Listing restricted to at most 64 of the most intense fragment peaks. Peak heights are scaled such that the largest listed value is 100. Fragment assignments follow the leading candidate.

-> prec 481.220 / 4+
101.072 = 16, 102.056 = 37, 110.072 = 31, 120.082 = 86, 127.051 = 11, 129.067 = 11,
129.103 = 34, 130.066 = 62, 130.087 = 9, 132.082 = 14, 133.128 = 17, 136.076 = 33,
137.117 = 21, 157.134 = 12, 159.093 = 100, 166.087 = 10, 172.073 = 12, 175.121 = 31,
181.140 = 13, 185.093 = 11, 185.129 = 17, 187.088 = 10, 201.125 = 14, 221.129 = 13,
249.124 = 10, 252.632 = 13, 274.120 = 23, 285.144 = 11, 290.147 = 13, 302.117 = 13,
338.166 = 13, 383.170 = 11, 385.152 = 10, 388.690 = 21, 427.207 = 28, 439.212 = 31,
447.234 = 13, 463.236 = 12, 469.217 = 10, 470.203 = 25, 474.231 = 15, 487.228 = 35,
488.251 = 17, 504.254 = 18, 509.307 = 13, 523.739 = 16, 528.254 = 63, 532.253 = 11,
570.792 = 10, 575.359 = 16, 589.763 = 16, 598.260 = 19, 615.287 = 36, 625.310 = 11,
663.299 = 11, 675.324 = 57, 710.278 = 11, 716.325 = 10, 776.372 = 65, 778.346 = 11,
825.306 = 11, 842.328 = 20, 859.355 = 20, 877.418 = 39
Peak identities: 175.121 y1, 290.147 y2, 427.207 y3, 528.254 y4, 675.324 y5, 338.166 y5^2, 776.372 y6, 388.690 y6^2, 877.418 y7, 439.212 y7^2, 532.253 y8^2, 589.763 y9^2, 487.228 b4, 615.287 b5, 859.355 b7, 523.739 y8-NH3^2, 383.170 b3-NH3, 469.217 b4-H2O, 470.203 b4-NH3, 598.260 b5-NH3, 842.328 b7-NH3, 101.072 a1, 221.129 internal TF-CO, 249.124 internal TF, 274.120 internal DW-CO, 302.117 internal DW, 102.056 imm(E), 110.072 imm(H), 120.082 imm(F), 159.093 imm(W)
ID: QRDSQEDWTTFTHDR
Certainty: near certain
PTMs: none; Elemental formula: C80H116N26O30; Intensity explained: 63%; Bonds covered: 11 of 14; Observed mass: 1920.851 Da; Residues the ladder does not order: Q1-S4

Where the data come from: The sample under study is from Homo sapiens. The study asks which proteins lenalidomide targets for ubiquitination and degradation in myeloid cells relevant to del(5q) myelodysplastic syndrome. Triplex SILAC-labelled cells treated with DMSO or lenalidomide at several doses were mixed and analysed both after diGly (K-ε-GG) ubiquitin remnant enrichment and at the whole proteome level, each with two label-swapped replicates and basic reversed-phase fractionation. The sample: extract: whole proteome; method: triplex SILAC (light/medium/heavy), basic reversed-phase fractionation, Q Exactive; silac mix: light DMSO, medium lenalidomide 1 uM, heavy lenalidomide 10 uM; fraction: 15. The peptides come from proteins digested with trypsin. Precursors were fragmented using HCD.